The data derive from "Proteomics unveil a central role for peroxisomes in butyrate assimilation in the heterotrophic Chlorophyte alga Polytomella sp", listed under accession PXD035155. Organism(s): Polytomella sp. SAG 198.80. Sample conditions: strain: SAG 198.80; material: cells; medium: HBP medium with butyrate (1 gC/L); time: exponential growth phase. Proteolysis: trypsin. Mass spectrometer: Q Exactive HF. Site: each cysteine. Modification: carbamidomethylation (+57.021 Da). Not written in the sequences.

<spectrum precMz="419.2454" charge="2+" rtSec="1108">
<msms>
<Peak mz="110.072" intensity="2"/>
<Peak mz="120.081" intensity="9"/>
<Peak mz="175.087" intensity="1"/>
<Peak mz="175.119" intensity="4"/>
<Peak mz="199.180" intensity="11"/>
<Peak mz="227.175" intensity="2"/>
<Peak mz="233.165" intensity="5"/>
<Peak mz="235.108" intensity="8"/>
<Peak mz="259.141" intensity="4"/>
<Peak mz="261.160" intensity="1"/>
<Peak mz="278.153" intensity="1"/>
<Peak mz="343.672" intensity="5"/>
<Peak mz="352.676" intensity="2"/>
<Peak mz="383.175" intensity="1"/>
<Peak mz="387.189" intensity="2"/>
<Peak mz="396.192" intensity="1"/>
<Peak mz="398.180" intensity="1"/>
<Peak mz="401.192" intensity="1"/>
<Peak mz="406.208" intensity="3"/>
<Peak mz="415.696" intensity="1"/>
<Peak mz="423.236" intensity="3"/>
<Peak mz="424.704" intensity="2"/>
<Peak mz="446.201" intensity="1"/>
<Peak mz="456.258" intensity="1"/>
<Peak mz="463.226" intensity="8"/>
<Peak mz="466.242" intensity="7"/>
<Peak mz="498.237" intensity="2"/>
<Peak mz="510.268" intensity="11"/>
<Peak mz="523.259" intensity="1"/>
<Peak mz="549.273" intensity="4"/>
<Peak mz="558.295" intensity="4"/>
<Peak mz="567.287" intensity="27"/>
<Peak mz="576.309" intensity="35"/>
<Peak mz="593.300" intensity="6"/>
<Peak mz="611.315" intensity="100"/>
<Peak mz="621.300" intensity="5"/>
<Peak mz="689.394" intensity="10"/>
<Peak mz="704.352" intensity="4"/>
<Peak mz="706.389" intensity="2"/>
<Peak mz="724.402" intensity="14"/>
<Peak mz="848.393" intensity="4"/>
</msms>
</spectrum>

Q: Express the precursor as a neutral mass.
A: 836.476 Da, which is the difference m/z − 1.00728 multiplied by 2.

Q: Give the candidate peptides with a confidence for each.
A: LITSFTR (firm)

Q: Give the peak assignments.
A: 611.32 y5, 724.40 y6, 510.27 y4, 199.18 a2, 120.08 immonium F, 235.11 internal-SF, 593.30 y5-H2O, 259.14 y2-NH3, 175.12 y1, 406.21 y3-NH3, 423.24 y3, 706.39 y6-H2O, 227.18 b2

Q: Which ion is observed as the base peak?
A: The ion y5 accounts for m/z 611.315: the last 5 residues (TSFTR), charge 1+.

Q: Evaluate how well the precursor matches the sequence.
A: The deviation from the calculated m/z of 419.2451 is +0.8 ppm.

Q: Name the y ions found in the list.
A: y1, y3, y4, y5 and y6.